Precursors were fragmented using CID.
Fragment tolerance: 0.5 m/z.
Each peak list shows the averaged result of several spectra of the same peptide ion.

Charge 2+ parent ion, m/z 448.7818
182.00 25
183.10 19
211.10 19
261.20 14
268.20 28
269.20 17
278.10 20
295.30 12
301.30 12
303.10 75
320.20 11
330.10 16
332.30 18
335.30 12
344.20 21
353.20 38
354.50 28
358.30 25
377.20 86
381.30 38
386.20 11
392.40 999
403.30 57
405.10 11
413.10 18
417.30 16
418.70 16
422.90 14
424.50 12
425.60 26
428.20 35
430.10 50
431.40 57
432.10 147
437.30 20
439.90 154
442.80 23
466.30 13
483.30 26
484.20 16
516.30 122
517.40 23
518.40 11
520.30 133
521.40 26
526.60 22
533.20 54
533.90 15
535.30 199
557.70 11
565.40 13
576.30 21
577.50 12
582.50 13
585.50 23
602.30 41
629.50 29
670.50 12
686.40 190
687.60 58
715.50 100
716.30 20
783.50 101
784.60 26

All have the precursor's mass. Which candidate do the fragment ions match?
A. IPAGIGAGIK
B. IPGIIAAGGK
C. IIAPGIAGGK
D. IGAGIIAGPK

Best fit: B
Matched fragment ions of the b and y series: 5 for A, 13 for B, 7 for C and 3 for D.

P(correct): 0.99
Assignments: 392.40 -> y9++, 686.40 -> y8+, 439.90 -> p-H2O++, 516.30 -> y6+, 783.50 -> y9+, 687.60 -> y8+ M+1, 403.30 -> y5+, 353.20 -> a4+, 381.30 -> b4+, 629.50 -> y7+, 268.20 -> b3+, 784.60 -> y9+ M+1, 517.40 -> y6+ M+1